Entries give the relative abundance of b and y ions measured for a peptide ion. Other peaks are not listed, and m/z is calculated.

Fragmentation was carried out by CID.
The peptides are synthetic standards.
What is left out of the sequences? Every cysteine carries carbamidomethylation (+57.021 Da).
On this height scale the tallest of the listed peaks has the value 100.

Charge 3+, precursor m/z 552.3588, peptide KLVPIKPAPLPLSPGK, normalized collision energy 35
171.131 : 1% = b3++
204.134 : 1% = y2+
242.186 : 6% = b2+
251.155 : 1% = y5++
276.199 : 3% = b5++
299.682 : 8% = y6++
301.187 : 5% = y3+
340.247 : 3% = b6++
341.255 : 21% = b3+
356.224 : 2% = y7++
388.219 : 4% = y4+
404.750 : 9% = y8++
424.292 : 5% = b8++
438.307 : 5% = b4+
440.269 : 3% = y9++
488.795 : 12% = y10++
501.303 : 5% = y5+
529.360 : 22% = b10++
552.842 : 1% = y11++
577.887 : 3% = b11++
598.356 : 38% = y6+
609.384 : 2% = y12++
634.429 : 5% = b12++
657.911 : 62% = y13++
677.945 : 7% = b13++
679.487 : 11% = b6+
707.445 : 100% = y14++
711.440 : 6% = y7+
726.471 : 4% = b14++
754.982 : 10% = b15++
763.987 : 16% = y15++
776.539 : 4% = b7+
808.493 : 14% = y8+
847.576 : 9% = b8+
879.530 : 3% = y9+
944.629 : 1% = b9+
976.583 : 14% = y10+
1057.713 : 2% = b10+
1104.678 : 1% = y11+
1314.814 : 1% = y13+

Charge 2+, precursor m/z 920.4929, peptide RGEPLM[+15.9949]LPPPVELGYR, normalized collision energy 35
343.172 : 25% = b3+
395.204 : 9% = y3+
440.225 : 1% = b4+
455.744 : 3% = b8++
504.271 : 3% = b9++
508.288 : 100% = y4+
514.282 : 2% = y9++
552.797 : 1% = b10++
553.309 : 11% = b5+
602.331 : 6% = b11++
637.330 : 7% = y5+
644.342 : 3% = y11++
666.853 : 4% = b12++
700.345 : 9% = b6+
723.395 : 3% = b13++
736.399 : 5% = y6+
749.410 : 33% = y13++
751.905 : 9% = b14++
813.429 : 47% = b7+
833.437 : 7% = b15++
833.452 : 7% = y7+
842.442 : 4% = y15++
930.504 : 6% = y8+
1007.534 : 1% = b9+
1027.557 : 80% = y9+
1104.587 : 1% = b10+
1140.641 : 21% = y10+
1203.655 : 9% = b11+
1287.677 : 4% = y11+
1332.698 : 75% = b12+
1400.761 : 2% = y12+
1445.782 : 18% = b13+
1497.813 : 36% = y13+
1502.804 : 4% = b14+
1626.856 : 3% = y14+
1665.867 : 17% = b15+
1683.877 : 12% = y15+

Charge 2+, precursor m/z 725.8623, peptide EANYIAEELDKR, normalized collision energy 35
303.214 : 49% = y2+
315.130 : 7% = b3+
395.209 : 2% = y6++
418.241 : 4% = y3+
430.727 : 1% = y7++
478.193 : 11% = b4+
487.269 : 3% = y8++
531.325 : 7% = y4+
568.801 : 7% = y9++
591.277 : 8% = b5+
625.822 : 24% = y10++
660.367 : 18% = y5+
661.341 : 15% = y11++
662.314 : 5% = b6+
789.410 : 28% = y6+
791.357 : 4% = b7+
860.447 : 100% = y7+
920.400 : 5% = b8+
973.531 : 46% = y8+
1033.484 : 6% = b9+
1136.595 : 9% = y9+
1148.511 : 23% = b10+
1250.638 : 3% = y10+
1276.606 : 1% = b11+
1321.675 : 1% = y11+

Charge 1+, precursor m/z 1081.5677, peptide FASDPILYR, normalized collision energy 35
338.182 : 1% = y2+
421.172 : 1% = b4+
451.266 : 1% = y3+
518.225 : 1% = b5+
564.350 : 1% = y4+
631.309 : 1% = b6+
661.403 : 100% = y5+
744.393 : 1% = b7+
776.430 : 1% = y6+
863.462 : 1% = y7+
907.456 : 1% = b8+
934.499 : 1% = y8+

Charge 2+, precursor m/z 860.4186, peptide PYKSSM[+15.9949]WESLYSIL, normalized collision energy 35
245.186 : 3% = y2+
261.123 : 5% = b2+
332.218 : 5% = y3+
389.218 : 20% = b3+
448.702 : 4% = b7++
476.250 : 11% = b4+
495.281 : 12% = y4+
513.224 : 6% = b8++
563.282 : 9% = b5+
608.365 : 10% = y5+
613.282 : 18% = b10++
694.813 : 38% = b11++
695.397 : 100% = y6+
710.318 : 39% = b6+
730.361 : 88% = y12++
738.329 : 70% = b12++
794.871 : 95% = b13++
824.440 : 29% = y7+
896.397 : 24% = b7+
1010.519 : 11% = y8+
1025.440 : 62% = b8+
1112.472 : 22% = b9+
1157.555 : 3% = y9+
1225.556 : 52% = b10+
1244.587 : 4% = y10+
1331.619 : 6% = y11+
1388.619 : 33% = b11+
1459.714 : 9% = y12+
1475.651 : 13% = b12+
1622.777 : 2% = y13+

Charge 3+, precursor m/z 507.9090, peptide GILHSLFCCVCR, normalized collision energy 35
168.078 : 1% = y2++
171.113 : 2% = b2+
175.119 : 4% = y1+
211.132 : 1% = b4++
217.613 : 2% = y3++
254.648 : 1% = b5++
284.197 : 2% = b3+
297.628 : 11% = y4++
311.190 : 1% = b6++
335.150 : 31% = y2+
377.643 : 63% = y5++
384.724 : 15% = b7++
421.256 : 6% = b4+
434.218 : 42% = y3+
451.177 : 66% = y6++
464.739 : 57% = b8++
507.720 : 1% = y7++
508.288 : 1% = b5+
544.754 : 30% = b9++
551.236 : 3% = y8++
594.249 : 100% = y4+
594.289 : 100% = b10++
619.765 : 5% = y9++
621.372 : 22% = b6+
674.304 : 8% = b11++
676.307 : 53% = y10++
732.849 : 1% = y11++
754.279 : 39% = y5+
768.440 : 32% = b7+
901.348 : 3% = y6+
928.471 : 6% = b8+
1014.432 : 1% = y7+
1088.502 : 2% = b9+
1101.464 : 1% = y8+
1187.570 : 1% = b10+